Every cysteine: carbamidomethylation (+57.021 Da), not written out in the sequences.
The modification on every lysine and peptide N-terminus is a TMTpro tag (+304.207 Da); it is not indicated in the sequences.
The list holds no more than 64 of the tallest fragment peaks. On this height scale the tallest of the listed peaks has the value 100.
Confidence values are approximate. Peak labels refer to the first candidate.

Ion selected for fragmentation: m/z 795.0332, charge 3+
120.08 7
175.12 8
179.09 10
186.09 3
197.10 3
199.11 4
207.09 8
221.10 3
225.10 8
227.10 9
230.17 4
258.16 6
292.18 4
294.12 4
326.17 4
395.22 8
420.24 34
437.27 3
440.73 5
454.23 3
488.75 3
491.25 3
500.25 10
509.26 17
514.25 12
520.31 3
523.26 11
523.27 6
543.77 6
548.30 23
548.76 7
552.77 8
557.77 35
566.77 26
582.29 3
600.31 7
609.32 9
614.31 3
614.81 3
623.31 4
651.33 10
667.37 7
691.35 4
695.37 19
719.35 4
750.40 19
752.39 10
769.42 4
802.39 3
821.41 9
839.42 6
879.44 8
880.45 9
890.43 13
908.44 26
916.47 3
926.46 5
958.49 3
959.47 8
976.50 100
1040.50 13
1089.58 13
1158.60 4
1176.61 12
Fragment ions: 175.12 y1, 1040.50 y8, 420.24 b1, 548.30 b2, 695.37 b3, 752.39 b4, 839.42 b5, 926.46 b6, 258.16 y2-CH4SO, 395.22 y3-CH4SO, 523.27 y4-CH4SO, 651.33 y5-CH4SO, 750.40 y6-CH4SO, 879.44 y7-CH4SO, 976.50 y8-CH4SO, 1089.58 y9-CH4SO, 821.41 b5-H2O, 908.44 b6-H2O, 523.26 b7-H2O++, 566.77 b8-H3PO4++, 623.31 b9-H3PO4++, 520.31 a2, 667.37 a3, 326.17 internal PEV, 454.23 internal PEVQ, 582.29 internal PEVQQ, 719.35 internal PEVQQH, 120.08 Imm-F
ID: DQFGSSHS(+79.97)LPEVQQHM(+15.99)R
ID confidence: favoured
Competing matches: DQFGSS(+79.97)HSLPEVQQHM(+15.99)R (outside chance)
The fragments leave the site open.
From protein: Protein piccolo (Pclo, Q9QYX7); Residues: 4318-4334; Neutral mass: 2382.078 Da

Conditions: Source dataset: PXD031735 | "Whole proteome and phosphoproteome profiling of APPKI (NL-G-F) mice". The sample is from Mus musculus. Conditions of this sample: material: brain. The sample was digested using trypsin. Setup: Q Exactive HF, HCD.